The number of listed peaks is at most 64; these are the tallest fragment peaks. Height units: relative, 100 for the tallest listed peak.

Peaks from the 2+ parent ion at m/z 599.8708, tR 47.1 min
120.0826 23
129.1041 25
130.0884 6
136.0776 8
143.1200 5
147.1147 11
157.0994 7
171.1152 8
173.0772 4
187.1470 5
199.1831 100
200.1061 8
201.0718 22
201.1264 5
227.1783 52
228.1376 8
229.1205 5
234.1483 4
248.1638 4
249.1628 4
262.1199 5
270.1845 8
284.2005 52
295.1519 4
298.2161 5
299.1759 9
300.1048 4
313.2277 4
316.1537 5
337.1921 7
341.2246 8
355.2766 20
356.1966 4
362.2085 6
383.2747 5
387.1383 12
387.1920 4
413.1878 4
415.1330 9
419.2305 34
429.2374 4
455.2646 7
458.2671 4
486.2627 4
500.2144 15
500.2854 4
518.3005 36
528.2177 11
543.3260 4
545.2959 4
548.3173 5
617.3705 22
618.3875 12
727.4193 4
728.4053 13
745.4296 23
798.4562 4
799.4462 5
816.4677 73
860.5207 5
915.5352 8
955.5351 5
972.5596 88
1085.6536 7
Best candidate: LLGVAQVVGNTK, very high
PTMs: none; Molecular formula: C53H95N15O16; Theoretical neutral mass: 1197.7081 Da; Error: +15.8 ppm; Bond coverage: 11 of 11; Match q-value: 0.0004; Observed mass: 1197.727 Da; Residues the ladder does not order: none
Identified fragments: 129.1041 [y1-H2O], 130.0884 [y1-NH3], 143.1200 [int. LG-CO], 147.1147 [y1], 157.0994 [int. GV], 171.1152 [int. LG], 199.1831 [a2], 200.1061 [int. AQ], 227.1783 [b2], 228.1376 [int. QV], 248.1638 [y2], 270.1845 [int. LGV], 284.2005 [b3], 299.1759 [int. VAQ], 341.2246 [int. LGVA], 355.2766 [a4], 356.1966 [int. GVAQ], 362.2085 [y3], 383.2747 [b4], 419.2305 [y4], 500.2854 [y5-H2O], 518.3005 [y5], 543.3260 [y11 2+], 617.3705 [y6], 727.4193 [y7-H2O], 728.4053 [y7-NH3], 745.4296 [y7], 798.4562 [y8-H2O], 799.4462 [y8-NH3], 816.4677 [y8], 915.5352 [y9], 955.5351 [y10-NH3], 972.5596 [y10], 1085.6536 [y11]

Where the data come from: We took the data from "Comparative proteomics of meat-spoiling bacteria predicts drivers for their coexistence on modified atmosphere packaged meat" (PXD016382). Sample conditions: material: bacterial cells; medium: meat simulation medium; time: exponential growth phase. The digest was prepared with trypsin. The measurements used Q Exactive HF-X as the mass spectrometer and HCD for fragmentation.